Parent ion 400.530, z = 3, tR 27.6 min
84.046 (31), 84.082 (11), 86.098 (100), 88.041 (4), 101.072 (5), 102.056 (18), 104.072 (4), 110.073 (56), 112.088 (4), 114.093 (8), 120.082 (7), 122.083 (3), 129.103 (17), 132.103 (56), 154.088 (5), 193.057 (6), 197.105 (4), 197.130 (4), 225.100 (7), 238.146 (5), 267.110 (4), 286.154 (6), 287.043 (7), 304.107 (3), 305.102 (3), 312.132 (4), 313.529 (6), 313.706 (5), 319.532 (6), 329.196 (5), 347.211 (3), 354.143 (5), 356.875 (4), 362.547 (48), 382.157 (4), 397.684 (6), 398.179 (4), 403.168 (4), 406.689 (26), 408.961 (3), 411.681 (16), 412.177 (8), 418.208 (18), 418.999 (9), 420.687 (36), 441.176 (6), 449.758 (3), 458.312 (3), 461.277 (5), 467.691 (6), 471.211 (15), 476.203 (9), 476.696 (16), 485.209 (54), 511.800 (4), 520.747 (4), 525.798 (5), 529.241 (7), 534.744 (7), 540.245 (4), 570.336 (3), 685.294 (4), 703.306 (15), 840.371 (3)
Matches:
- REDQSSHEVL | 99%
Modified residues: none | Elemental formula: C48H78N16O20 | Explained intensity: 64% | Stretches of unproven order: R1-E2, D3-Q4
Assignments: y1 (132.103), b2 (286.154), b4 (529.241), b6 (703.306), b7 (840.371), b7^2+ (420.687), b8^2+ (485.209), b9^2+ (534.744), y1-H2O (114.093), b6-H2O (685.294), b7-H2O^2+ (411.681), b7-NH3^2+ (412.177), b8-H2O^2+ (476.203), b8-NH3^2+ (476.696), internal SH-CO (197.105), internal SH (225.100), internal HE (267.110), internal SSH (312.132), internal SHE (354.143), internal SSHE (441.176), immonium E-H2O (84.046), immonium L/I (86.098), immonium D (88.041), immonium Q (101.072), immonium E (102.056), immonium H (110.073), immonium R-NH3 (112.088)

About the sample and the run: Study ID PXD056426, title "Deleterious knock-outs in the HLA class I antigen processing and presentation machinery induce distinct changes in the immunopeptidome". Organism: Homo sapiens. Sample details: strain: HAP1; material: cultured cells; extract: HLA class I immunopeptides (W6/32 immunoprecipitation). The experiment did not involve protease digestion of the sample. Setup: Q Exactive HF, HCD.